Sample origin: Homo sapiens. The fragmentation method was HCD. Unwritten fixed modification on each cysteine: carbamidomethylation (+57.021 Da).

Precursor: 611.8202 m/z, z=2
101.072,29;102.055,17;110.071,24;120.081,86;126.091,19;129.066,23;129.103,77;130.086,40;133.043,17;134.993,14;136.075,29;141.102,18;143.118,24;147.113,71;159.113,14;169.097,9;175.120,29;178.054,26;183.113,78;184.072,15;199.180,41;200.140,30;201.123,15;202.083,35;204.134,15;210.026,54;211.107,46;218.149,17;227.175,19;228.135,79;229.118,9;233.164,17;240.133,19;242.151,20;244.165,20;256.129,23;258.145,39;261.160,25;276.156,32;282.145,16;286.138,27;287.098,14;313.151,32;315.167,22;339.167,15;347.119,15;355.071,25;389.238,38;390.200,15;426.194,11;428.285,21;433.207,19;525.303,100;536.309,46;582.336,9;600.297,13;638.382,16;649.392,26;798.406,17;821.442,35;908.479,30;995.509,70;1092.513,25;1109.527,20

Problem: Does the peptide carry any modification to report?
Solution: No, there is none to report.

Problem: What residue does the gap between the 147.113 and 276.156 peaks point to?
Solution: Taking the difference yields 129.043, in agreement with glutamate (E), residue mass 129.043.

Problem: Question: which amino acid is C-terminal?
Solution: Lysine, symbol K.

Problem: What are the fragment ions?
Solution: y1 +K (147.113) | y2 +E (276.156) | y3 +L (389.238) | y4 +F (536.309) | y5 +I (649.392) | y7 +GD (821.442) | y8 +S (908.479) | y9 +S (995.509) | b2 +IN (228.135) | b3 +S (315.167) | y1-H2O (129.103) | y1-NH3 (130.086) | y2-H2O (258.145) | y10-NH3 (1092.513) | b2-NH3 (211.107) | a2 (200.140) | internal GDI (286.138) | internal SSGD (347.119) | internal FLE (390.200) | internal GDIF (433.207) | imm(E) (102.055) | imm(F) (120.081)

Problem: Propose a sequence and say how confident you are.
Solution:
  INSSGDIFLEK | 99%